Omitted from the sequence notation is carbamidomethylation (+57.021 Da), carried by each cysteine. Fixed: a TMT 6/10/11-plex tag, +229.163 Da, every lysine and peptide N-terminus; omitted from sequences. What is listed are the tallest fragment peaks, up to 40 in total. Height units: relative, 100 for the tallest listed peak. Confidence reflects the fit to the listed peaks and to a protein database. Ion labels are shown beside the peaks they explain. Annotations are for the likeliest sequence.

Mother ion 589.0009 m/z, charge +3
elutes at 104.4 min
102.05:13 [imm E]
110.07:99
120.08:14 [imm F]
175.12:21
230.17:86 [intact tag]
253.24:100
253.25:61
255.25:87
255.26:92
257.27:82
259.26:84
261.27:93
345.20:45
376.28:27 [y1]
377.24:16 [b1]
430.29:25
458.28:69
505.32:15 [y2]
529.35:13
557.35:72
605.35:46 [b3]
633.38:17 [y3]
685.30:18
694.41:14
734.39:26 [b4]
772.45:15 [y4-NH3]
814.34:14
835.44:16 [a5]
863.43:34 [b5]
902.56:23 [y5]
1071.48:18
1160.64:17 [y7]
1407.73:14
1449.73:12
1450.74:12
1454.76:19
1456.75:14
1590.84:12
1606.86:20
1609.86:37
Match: FLDEEIRQEK (99%)
PTMs: only the fixed ones
Formula: C73[13C]8H131N17[15N]2O24
Calculated monoisotopic mass: 1763.9823 Da
Backbone bonds with an ion: 7 of 9
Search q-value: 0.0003
Source protein: Reverse transcriptase domain-containing protein (MGAL_10B089913, A0A8B6BZ12)
Position in protein: 368-377
Organism: Mytilus galloprovincialis
Stretches of unproven order: L2-D3, I6-R7
Looks chimeric with: DIVHSGLEYSMER [z=3] - y1 (175.12), b2 (458.28), b3 (557.35), y5 (685.30), b4 (694.41), y6 (814.34), y9 (1071.48)

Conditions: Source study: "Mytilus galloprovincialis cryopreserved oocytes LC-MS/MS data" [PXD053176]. Species sampled: Mytilus galloprovincialis. Conditions of this sample: material: oocytes; multiplexed conditions: seawater control, DMSO 1.5 M, ethylene glycol 1.5 M, each cryoprotectant with flash freezing or monitored slow freezing; fraction: 3. The digest was prepared with trypsin. Acquired on LTQ Orbitrap Elite.